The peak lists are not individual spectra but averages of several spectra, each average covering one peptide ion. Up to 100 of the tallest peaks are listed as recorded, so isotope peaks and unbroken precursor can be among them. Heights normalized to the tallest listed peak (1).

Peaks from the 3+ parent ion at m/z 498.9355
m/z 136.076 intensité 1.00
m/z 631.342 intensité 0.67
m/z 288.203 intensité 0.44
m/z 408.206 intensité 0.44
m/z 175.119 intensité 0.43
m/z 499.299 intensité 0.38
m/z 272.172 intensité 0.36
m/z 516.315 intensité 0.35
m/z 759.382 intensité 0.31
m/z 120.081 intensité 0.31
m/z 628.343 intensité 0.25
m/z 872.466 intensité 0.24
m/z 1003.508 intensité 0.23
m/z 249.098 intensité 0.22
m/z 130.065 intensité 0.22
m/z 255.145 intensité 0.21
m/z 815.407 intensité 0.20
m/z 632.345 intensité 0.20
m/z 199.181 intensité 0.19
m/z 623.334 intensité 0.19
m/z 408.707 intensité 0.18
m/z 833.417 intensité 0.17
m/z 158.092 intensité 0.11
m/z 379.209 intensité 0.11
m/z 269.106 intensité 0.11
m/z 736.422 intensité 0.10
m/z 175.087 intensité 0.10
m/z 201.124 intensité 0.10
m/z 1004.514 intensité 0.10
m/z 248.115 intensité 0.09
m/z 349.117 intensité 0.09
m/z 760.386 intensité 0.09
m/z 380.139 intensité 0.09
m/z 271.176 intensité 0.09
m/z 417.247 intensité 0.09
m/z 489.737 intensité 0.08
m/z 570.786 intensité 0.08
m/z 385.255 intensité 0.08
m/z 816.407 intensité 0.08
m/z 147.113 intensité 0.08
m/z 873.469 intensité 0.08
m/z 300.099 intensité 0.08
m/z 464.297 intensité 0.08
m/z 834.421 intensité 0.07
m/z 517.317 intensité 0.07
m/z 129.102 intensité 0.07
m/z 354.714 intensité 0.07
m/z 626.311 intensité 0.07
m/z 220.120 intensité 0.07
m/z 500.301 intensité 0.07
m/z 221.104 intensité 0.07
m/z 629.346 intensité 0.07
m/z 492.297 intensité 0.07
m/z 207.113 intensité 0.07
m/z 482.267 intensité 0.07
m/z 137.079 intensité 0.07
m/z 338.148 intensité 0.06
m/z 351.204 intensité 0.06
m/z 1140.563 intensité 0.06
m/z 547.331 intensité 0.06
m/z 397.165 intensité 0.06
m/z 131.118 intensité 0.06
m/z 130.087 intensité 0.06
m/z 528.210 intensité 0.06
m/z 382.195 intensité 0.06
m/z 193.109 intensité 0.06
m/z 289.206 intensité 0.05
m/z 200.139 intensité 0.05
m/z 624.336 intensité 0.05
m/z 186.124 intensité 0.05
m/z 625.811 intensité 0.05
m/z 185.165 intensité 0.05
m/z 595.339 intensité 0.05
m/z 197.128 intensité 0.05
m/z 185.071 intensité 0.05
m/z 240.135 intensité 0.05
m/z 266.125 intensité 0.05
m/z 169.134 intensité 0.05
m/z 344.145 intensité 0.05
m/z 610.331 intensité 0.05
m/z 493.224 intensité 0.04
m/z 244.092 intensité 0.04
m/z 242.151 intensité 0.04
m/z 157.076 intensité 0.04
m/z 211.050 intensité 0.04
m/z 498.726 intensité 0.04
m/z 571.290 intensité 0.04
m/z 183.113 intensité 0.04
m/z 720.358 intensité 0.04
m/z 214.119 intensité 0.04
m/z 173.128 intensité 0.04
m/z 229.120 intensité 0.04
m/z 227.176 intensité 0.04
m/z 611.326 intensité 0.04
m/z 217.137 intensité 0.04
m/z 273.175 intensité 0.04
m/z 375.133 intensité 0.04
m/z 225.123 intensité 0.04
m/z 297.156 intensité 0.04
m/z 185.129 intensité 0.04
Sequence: ILQHMIMENIPR
Estimated probability: 99%
Modified residues: none; Molecular formula: C65H111N19O17S2; Share of listed intensity explained: 34%; Cleavages seen: 9 of 11
Fragment annotation:
mz,ion
158.092,y1-NH3
175.119,y1
199.181,a2
227.176,b2
255.145,y2-NH3
272.172,y2
273.175,y2 isotope
375.133,int MEN
379.209,int LQH
382.195,int HMI
385.255,y3
397.165,int QHM
464.297,a4
482.267,y4-NH3
492.297,b4
570.786,y9++
571.290,y9++ isotope
595.339,a5
610.331,y5-H2O
611.326,y5-H2O isotope
623.334,b5
624.336,b5 isotope
625.811,y10-H2O++
626.311,y10-H2O++ isotope
628.343,y5
629.346,y5 isotope
736.422,b6
759.382,y6
760.386,y6 isotope
872.466,y7
873.469,y7 isotope
1003.508,y8
1004.514,y8 isotope
1140.563,y9

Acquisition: The sample under study is from Escherichia coli. Fragmentation was carried out by HCD.